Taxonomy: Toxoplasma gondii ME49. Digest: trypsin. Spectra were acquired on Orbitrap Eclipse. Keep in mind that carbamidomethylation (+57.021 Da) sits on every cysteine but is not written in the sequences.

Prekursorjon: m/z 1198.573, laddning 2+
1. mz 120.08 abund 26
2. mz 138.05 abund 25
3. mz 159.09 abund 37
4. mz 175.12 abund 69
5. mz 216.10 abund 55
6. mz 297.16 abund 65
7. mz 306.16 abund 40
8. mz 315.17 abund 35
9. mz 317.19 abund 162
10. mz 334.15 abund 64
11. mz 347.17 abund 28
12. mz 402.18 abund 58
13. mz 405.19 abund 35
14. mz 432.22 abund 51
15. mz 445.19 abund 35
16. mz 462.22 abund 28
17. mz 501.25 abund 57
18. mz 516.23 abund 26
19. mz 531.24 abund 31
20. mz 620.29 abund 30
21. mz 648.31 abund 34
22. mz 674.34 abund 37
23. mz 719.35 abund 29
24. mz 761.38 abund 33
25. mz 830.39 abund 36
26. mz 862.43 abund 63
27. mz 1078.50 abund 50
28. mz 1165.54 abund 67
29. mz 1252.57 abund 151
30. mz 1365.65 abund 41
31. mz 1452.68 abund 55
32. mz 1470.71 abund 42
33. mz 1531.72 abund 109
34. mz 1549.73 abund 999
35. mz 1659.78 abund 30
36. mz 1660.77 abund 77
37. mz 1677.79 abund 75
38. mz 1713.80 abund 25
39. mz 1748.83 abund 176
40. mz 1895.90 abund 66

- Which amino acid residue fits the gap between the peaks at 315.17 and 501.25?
  The gap comes to 186.08. The residue that fits is tryptophan (W), residue mass 186.08.

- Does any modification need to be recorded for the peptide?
  No, there is none to report.

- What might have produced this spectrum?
  VSQWFAQPSLSSSETSLEDAAR
Match confidence: very high

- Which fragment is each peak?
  [(175.12, "y1"), (317.19, "y3"), (432.22, "y4"), (761.38, "y7"), (862.43, "y8"), (1078.50, "y10"), (1165.54, "y11"), (1252.57, "y12"), (1365.65, "y13"), (1452.68, "y14"), (1549.73, "y15"), (1677.79, "y16"), (1748.83, "y17"), (1895.90, "y18"), (315.17, "b3"), (501.25, "b4"), (648.31, "b5"), (719.35, "b6"), (1531.72, "y15-18"), (1659.78, "y16-18"), (1660.77, "y16-17"), (297.16, "b3-18"), (216.10, "int(SQ)"), (306.16, "int(WF-28)"), (334.15, "int(WF)"), (347.17, "int(FAQ)"), (402.18, "int(SQW)"), (405.19, "int(WFA)"), (120.08, "F immonium"), (159.09, "W immonium")]

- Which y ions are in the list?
  y1, y3, y4, y7, y8, y10, y11, y12, y13, y14, y15, y16, y17 and y18.